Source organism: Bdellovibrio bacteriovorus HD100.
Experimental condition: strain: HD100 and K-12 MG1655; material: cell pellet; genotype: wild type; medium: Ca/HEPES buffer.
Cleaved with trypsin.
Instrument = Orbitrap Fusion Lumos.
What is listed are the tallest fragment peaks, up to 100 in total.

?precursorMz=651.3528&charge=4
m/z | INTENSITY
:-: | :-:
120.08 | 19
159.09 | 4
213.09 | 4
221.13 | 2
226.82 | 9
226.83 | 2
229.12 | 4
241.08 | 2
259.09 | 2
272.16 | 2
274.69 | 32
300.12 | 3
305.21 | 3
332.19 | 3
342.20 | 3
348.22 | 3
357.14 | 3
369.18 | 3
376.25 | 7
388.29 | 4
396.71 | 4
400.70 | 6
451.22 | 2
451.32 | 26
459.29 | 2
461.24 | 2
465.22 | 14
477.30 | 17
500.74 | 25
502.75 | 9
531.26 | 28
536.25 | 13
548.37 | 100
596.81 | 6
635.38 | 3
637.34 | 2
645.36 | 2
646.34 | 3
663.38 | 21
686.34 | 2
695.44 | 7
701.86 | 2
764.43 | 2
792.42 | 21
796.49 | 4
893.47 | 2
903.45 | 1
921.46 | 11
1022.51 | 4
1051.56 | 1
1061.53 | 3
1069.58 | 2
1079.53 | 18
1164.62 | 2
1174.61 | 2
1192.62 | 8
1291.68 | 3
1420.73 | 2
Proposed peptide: [+304.2071]-ATWEETGLVELGSETFPK[+304.2071]
Chance of being right: 0.99
Modified residues: a TMTpro tag on the N-terminus and a TMTpro tag on K18
Molecular formula: C106[13C]14H186N22[15N]4O37
Error: -0.1 ppm
Matched intensity: 69%
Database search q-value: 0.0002
From protein: Uncharacterized protein (Bd2456, Q6MKE2)
Protein's organism: Bdellovibrio bacteriovorus
Observed mass: 2601.382 Da
Order not fixed by the main ion series: G12-E14
Peak identities:
mz,ion
548.37,y2
274.69,y2++
451.32,y1
792.42,b4
663.38,b3
120.08,imm F
1079.53,b7
477.30,b2
921.46,b5
1192.62,b8
376.25,b1
695.44,y3
796.49,y4
229.12,internal VE
159.09,imm W
1022.51,b6
305.21,whole tag
635.38,a3
1061.53,b7-H2O
1291.68,b9
348.22,y3++
342.20,internal LVE
1420.73,b10
459.29,b2-H2O
645.36,b3-H2O
259.09,internal EE
241.08,internal EE-H2O
272.16,internal TGL
1174.61,b8-H2O
1164.62,a8
1069.58,y7
764.43,a4
893.47,a5
903.45,b5-H2O